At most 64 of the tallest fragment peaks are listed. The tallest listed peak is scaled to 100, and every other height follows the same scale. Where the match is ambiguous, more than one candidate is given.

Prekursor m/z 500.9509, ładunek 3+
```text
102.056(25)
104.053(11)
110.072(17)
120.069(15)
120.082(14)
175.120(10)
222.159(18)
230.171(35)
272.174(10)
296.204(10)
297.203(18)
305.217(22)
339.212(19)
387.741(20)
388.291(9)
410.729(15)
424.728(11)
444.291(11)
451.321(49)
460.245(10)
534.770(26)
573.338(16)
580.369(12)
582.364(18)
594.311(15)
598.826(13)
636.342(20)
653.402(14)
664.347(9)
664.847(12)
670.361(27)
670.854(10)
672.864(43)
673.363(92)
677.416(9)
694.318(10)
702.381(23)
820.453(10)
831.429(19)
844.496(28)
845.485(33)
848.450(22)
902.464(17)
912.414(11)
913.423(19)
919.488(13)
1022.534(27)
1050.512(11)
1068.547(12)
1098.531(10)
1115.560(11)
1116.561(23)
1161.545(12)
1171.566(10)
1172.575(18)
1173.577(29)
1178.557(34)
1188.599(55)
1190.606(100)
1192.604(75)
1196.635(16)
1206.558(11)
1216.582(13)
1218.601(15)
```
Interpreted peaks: 102.056: imm. E, 104.053: imm. M, 305.217: intact tag, 424.728: b4 2+, 451.321: y1, 460.245: b5 2+, 573.338: b2-NH3, 582.364: y2, 653.402: y3, 702.381: b3-NH3, 820.453: a4, 831.429: b4-NH3, 848.450: b4, 902.464: b5-NH3, 919.488: b5
Leading candidate: (tmtpro)-REEEAMK(tmtpro)
Est. probability: 0.98
Alternative assignments: nothing close
Modified residues: a TMTpro tag on the N-terminus and a TMTpro tag on K7; Monoisotopic mass: 1499.8263 Da; Mass error: +3.0 ppm; Bond coverage: 3 of 6; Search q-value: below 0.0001; Protein match: 5'-deoxynucleotidase HDDC2 (Hddc2, Q3SXD3); Protein's organism: Mus musculus; Precursor neutral mass: 1499.831 Da

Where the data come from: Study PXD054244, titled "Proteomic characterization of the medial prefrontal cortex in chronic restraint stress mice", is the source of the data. Species sampled: Mus musculus. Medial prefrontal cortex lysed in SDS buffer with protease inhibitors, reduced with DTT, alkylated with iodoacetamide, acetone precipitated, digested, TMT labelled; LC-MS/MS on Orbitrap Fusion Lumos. Protease for the digest: trypsin. MS used: Orbitrap Fusion Lumos.